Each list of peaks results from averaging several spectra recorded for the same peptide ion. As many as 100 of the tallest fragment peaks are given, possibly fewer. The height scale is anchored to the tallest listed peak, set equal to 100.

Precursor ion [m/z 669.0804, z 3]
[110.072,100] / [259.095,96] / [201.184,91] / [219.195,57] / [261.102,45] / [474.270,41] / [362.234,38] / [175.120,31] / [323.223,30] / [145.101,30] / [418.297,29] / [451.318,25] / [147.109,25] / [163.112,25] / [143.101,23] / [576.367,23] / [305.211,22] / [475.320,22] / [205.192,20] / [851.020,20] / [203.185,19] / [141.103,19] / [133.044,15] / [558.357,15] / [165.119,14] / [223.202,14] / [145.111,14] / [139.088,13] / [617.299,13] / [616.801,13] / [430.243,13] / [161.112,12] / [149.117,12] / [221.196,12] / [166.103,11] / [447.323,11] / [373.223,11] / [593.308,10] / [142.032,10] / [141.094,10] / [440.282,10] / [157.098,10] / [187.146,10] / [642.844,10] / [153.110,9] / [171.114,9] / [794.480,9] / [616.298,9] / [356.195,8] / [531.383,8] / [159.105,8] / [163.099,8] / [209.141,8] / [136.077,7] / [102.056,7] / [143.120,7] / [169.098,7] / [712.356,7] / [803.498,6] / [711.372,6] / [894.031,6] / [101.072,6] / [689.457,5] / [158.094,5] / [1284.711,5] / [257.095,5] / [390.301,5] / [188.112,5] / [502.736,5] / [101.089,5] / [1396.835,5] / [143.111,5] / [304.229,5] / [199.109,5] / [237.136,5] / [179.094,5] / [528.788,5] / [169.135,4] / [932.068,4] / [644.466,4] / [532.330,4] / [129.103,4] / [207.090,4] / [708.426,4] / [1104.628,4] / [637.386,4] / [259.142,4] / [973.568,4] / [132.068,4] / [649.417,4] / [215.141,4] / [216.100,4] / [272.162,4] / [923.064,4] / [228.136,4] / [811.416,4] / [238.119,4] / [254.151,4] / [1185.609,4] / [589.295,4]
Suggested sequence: (+304.21)-ILLTRPAVEAGEK(+304.21) 0.90
Elemental formula: C76[13C]14H157N23[15N]2O25
Theoretical neutral mass: 2004.2193 Da
Intensity explained: 11%
Cleavages seen: 7 of 12
Species: Escherichia coli
Labelled peaks: b1 (418.30), y1 (451.32), b8-NH3 2+ (576.37), cleaved tag (305.21), y12 2+ (794.48), b2 (531.38), E immonium (102.06), a1 (390.30), b3 (644.47), y4 (708.43), y8 (1104.63), y3 (637.39), b9 2+ (649.42)

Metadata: The biological source of the sample is Escherichia coli. Which fragmentation method? HCD.